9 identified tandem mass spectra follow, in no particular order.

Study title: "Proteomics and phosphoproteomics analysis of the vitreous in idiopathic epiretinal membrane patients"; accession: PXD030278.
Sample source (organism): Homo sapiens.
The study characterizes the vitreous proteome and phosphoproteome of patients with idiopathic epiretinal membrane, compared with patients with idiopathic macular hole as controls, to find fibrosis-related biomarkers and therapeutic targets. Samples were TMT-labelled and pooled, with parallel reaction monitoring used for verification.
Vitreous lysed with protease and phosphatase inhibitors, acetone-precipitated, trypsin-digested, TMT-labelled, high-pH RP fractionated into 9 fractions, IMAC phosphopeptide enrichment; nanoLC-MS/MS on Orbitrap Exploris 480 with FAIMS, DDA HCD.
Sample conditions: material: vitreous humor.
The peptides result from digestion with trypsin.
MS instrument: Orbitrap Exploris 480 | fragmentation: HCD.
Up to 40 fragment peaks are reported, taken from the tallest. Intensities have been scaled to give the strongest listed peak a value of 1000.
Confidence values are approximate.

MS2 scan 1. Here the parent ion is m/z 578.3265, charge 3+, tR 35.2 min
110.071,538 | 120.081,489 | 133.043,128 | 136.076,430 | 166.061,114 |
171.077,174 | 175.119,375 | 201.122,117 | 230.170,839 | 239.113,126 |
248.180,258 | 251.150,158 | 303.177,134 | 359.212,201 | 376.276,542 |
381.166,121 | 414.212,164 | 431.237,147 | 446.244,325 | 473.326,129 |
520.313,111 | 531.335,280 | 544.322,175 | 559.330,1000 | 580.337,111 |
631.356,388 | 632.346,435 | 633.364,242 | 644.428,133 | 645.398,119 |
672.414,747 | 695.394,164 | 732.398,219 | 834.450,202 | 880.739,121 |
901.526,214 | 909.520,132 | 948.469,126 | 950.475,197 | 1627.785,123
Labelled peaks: y1 +R 175.119; y2 +Q 303.177; y3 +Q 431.237; y4 +L 544.322; y5 +S 631.356; y6 +T 732.398; y8 +DT 948.469; b1 +[TMT6plex]-E 359.212; b2 +S 446.244; b3 +L 559.330; b4 +L 672.414; y3-17 414.212; a3 531.335; whole tag 230.170
Peptide matches:
1. [TMT6plex]-ESLLLDTTSLQQR | confident
Molecular formula: C71[13C]4H130N19[15N]O26; Matched intensity: 48%; Observed mass: 1731.958 Da; Residues whose order the peaks leave open: D6-T7

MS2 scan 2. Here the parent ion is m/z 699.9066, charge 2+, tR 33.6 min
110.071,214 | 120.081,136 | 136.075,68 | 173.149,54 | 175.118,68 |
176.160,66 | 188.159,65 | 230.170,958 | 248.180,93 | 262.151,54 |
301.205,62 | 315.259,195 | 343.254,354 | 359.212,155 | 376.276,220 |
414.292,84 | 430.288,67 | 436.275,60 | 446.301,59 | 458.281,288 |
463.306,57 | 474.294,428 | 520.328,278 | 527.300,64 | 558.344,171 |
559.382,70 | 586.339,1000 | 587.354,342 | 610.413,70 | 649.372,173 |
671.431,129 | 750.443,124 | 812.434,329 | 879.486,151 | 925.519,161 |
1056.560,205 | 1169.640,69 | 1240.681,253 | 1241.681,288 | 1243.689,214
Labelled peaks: y1 +K[TMT6plex] 376.276; y2 +S 463.306; y3 +G 520.328; y4 +E 649.372; y5 +Y 812.434; y6 +I 925.519; y7 +M 1056.560; b1 +[TMT6plex]-L 343.254; b2 +M 474.294; b4 +IY 750.443; b5 +E 879.486; a1 315.259; a2 446.301; a3 559.382; immonium Y 136.075; whole tag 230.170
Peptide matches:
1. [TMT6plex]-LMIYEGSK[TMT6plex] | confident
Molecular formula: C58[13C]8H109N11[15N]2O17S; Matched intensity: 49%; Observed mass: 1397.799 Da; Residues whose order the peaks leave open: none

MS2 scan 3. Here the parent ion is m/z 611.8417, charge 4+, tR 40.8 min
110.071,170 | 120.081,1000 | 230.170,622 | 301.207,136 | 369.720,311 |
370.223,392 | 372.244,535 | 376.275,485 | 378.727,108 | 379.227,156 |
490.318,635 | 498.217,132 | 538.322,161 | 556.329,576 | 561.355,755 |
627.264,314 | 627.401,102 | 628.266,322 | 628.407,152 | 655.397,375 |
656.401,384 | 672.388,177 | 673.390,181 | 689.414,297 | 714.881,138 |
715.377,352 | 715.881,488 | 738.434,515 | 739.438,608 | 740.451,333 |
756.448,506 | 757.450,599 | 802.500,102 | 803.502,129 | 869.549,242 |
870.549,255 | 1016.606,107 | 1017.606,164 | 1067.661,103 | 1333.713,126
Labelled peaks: y1 +K[TMT6plex] 376.275; y2 +N 490.318; y3 +A 561.355; y4 +Q 689.414; y5 +L 802.500; y11(2+) 714.881; b1 +[TMT6plex]-A 301.207; b2 +A 372.244; b4 +PS 556.329; b5 +V 655.397; b6 +T 756.448; b8 +LF 1016.606; y4-17 672.388; b4-18 538.322; b6-18 738.434; a5 627.401; internal-PPSSE 498.217; internal-PPSSEE 627.264; immonium F 120.081; whole tag 230.170
Peptide matches:
1. [TMT6plex]-AAPSVTLFPPSSEELQANK[TMT6plex] | confident
Molecular formula: C104[13C]8H180N24[15N]2O34; Matched intensity: 58%; Observed mass: 2443.338 Da; Residues whose order the peaks leave open: P3-S4, L7-F8, P9-E14

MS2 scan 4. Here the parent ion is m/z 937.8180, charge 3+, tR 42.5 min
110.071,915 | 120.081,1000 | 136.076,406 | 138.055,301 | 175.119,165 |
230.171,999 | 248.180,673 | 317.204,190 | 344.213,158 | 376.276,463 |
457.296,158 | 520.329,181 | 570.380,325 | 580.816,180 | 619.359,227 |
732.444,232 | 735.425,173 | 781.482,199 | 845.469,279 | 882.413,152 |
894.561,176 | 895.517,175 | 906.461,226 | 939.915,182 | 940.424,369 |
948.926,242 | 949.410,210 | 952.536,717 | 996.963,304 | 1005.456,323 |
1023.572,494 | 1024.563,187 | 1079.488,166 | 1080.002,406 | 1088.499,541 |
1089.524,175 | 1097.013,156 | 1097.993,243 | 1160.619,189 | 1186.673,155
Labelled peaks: y1 +K[TMT6plex] 376.276; y3 +NE 619.359; y4 +L 732.444; y5 +Y 895.517; y6 +G 952.536; y7 +A 1023.572; y8 +H 1160.619; y8(2+) 580.816; b1 +[TMT6plex]-N 344.213; b2 +I 457.296; b3 +L 570.380; b5 +M[Oxidation]Q 845.469; b6-64 894.561; immonium H 110.071; immonium Y 136.076; whole tag 230.171
Peptide matches:
1. [TMT6plex]-NILM[Oxidation]QLYEANSEHAGYLNEK[TMT6plex] | confident
Molecular formula: C118[13C]8H197N29[15N]2O39S; Matched intensity: 47%; Observed mass: 2810.432 Da; Residues whose order the peaks leave open: M4-Q5, L6-E12, N18-E19

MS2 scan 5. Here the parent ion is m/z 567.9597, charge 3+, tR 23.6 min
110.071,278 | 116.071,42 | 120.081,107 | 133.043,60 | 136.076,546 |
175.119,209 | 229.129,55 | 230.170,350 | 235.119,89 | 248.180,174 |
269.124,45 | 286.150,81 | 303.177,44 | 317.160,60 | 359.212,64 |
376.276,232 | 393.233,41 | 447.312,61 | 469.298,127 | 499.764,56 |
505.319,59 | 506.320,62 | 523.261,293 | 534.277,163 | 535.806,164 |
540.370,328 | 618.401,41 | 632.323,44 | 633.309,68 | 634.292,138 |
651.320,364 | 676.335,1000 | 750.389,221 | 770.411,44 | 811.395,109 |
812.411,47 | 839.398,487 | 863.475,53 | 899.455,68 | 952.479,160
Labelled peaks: y1 +R 175.119; y2 +Q 303.177; y4 +GY 523.261; y5 +Q 651.320; y6 +V 750.389; y7 +L 863.475; b1 +[TMT6plex]-E 359.212; b4 +TTD 676.335; b5 +Y 839.398; b6 +L 952.479; y2-17 286.150; y5-17 634.292; immonium Y 136.076; whole tag 230.170
Peptide matches:
1. [TMT6plex]-ETTDYLVQGYQR | confident
Molecular formula: C72[13C]4H117N18[15N]O25; Matched intensity: 60%; Observed mass: 1700.857 Da; Residues whose order the peaks leave open: T2-D4, G9-Y10

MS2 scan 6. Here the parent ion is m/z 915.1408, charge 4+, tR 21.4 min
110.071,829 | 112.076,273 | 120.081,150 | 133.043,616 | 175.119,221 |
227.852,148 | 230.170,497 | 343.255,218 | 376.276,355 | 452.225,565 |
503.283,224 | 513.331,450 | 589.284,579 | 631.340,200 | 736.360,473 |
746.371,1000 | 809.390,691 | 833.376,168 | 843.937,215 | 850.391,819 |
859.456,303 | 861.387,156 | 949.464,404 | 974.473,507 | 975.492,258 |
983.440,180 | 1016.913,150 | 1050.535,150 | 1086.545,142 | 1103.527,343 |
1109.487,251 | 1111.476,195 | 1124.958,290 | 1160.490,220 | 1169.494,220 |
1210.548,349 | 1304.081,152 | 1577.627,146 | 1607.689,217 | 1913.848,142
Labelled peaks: y1 +R 175.119; y4 +GGY 452.225; y5 +H 589.284; y6 +F 736.360; y7 +N 850.391; y8 +V 949.464; y9 +C[Carbamidomethyl] 1109.487; y10 +T 1210.548; b1 +[TMT6plex]-L 343.255; b2 +C[Carbamidomethyl] 503.283; b3 +Q 631.340; b4 +D 746.371; b5 +I 859.456; b6 +D 974.473; b7 +E 1103.527; b12 1607.689; b15(2+) +HQC[Carbamidomethyl] 1016.913; b17(2+) +SE 1124.958; b18(2+) +A 1160.490; y7-17 833.376; immonium H 110.071; immonium F 120.081; immonium C(cam) 133.043; whole tag 230.170
Peptide matches:
1. [TMT6plex]-LC[Carbamidomethyl]QDIDEC[Carbamidomethyl]ESGAHQC[Carbamidomethyl]SEAQTC[Carbamidomethyl]VNFHGGYR | confident
Molecular formula: C145[13C]4H226N45[15N]O54S4; Matched intensity: 71%; Observed mass: 3656.534 Da; Residues whose order the peaks leave open: C8-A12, H13-C15, S16-E17, G26-Y28

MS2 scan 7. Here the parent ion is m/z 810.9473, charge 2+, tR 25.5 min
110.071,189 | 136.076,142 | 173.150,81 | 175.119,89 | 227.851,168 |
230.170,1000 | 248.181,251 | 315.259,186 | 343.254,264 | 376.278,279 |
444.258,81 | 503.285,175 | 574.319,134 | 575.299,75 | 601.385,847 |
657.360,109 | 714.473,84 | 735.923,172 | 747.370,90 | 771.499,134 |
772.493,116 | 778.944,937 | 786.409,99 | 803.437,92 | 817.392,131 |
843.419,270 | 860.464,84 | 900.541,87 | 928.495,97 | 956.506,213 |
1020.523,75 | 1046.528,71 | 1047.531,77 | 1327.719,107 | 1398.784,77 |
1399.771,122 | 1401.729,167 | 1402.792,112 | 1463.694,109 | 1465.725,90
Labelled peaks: y1 +K[TMT6plex] 376.278; y3 +PQ 601.385; y4 +L 714.473; y5 +G 771.499; y6 +E 900.541; b1 +[TMT6plex]-I 343.254; b2 +C[Carbamidomethyl] 503.285; b3 +A 574.319; b7 1020.523; b4-64 657.360; b5-64 786.409; b7-64 956.506; a1 315.259; parent-64(2+) 778.944; whole tag 230.170
Peptide matches:
1. [TMT6plex]-IC[Carbamidomethyl]AM[Oxidation]EGLPQK[TMT6plex] | confident
Molecular formula: C64[13C]8H123N15[15N]2O20S2; Matched intensity: 60%; Observed mass: 1619.880 Da; Residues whose order the peaks leave open: P8-Q9

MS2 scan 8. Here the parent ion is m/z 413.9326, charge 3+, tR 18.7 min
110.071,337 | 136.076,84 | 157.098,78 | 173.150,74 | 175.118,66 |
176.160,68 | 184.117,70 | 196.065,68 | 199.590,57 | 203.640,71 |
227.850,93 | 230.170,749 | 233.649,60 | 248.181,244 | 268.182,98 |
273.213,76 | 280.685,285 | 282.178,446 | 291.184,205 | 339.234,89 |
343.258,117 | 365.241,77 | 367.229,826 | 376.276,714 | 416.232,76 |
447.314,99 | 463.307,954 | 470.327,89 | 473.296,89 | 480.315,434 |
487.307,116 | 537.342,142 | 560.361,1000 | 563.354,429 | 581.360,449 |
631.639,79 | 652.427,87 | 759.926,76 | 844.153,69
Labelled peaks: y1 +K[TMT6plex] 376.276; y2 +S 463.307; y3 +P 560.361; y3(2+) 280.685; b1 +[TMT6plex]-H 367.229; b1(2+) 184.117; b2 +L 480.315; a1 339.234; immonium H 110.071; whole tag 230.170
Peptide matches:
1. [TMT6plex]-HLSIPSK[TMT6plex] | fairly confident
Molecular formula: C51[13C]8H100N12[15N]2O14; Matched intensity: 59%; Observed mass: 1238.776 Da; Residues whose order the peaks leave open: S3-I4

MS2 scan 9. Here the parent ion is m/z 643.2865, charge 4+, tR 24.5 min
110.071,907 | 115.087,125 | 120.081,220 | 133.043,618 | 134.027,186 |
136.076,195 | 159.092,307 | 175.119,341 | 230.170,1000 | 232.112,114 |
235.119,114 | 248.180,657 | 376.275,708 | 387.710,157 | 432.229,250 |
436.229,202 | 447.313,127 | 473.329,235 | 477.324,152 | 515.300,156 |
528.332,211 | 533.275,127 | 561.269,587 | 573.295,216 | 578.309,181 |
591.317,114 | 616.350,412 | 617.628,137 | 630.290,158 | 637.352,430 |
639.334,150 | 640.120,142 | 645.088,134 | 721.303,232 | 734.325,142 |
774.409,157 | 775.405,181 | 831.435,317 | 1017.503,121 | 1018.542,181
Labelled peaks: y1 +K[TMT6plex] 376.275; y2 +T 477.324; y3 +C[Carbamidomethyl] 637.352; y4 +H 774.409; y4(2+) 387.710; y5 +G 831.435; y6 +W 1017.503; b2 +[TMT6plex]-DS 432.229; b3 +E 561.269; b4 +C[Carbamidomethyl] 721.303; y8-17(2+) 630.290; a3 533.275; immonium H 110.071; immonium C(cam) 133.043; immonium W 159.092; whole tag 230.170
Peptide matches:
1. [TMT6plex]-DSEC[Carbamidomethyl]C[Carbamidomethyl]GDQLC[Carbamidomethyl]VWGHC[Carbamidomethyl]TK[TMT6plex] | confident
Molecular formula: C99[13C]8H166N28[15N]2O35S4; Matched intensity: 56%; Observed mass: 2569.117 Da; Residues whose order the peaks leave open: D1-S2, C5-V11